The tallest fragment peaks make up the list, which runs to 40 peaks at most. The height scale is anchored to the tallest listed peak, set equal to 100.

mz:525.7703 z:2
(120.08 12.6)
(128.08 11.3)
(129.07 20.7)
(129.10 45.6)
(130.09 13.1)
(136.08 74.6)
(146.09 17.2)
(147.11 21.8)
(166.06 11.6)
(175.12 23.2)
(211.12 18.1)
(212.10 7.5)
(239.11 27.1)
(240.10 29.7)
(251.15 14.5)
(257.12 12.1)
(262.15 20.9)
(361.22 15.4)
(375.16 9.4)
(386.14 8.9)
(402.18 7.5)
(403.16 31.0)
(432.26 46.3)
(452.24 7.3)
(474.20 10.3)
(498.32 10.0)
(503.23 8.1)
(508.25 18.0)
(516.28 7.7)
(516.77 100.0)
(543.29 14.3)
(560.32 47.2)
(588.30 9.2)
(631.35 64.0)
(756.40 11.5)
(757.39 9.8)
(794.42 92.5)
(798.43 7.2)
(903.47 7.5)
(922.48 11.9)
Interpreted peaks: y_1 +R 175.12 | y_2 +S 262.15 | y_3 +V 361.22 | y_4 +A 432.26 | y_5 +Q 560.32 | y_6 +A 631.35 | y_7 +Y 794.42 | y_8 +Q 922.48 | b_2 +QQ 257.12 | y_5-17 543.29 | b_2-18 239.11 | b_2-17 240.10 | b_3-18 402.18 | b_3-17 403.16 | b_4-17 474.20 | parent-18^2 516.77 | immonium Y 136.08
Matches:
* QQYAQAVSR (0.99)
Elemental formula: C44H71N15O15
Theoretical neutral mass: 1049.5254 Da
Taxon: Dicentrarchus labrax

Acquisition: Sample from Dicentrarchus labrax. Sample details: material: blood serum. The protease used was trypsin. Acquisition instrument: Orbitrap Exploris 480.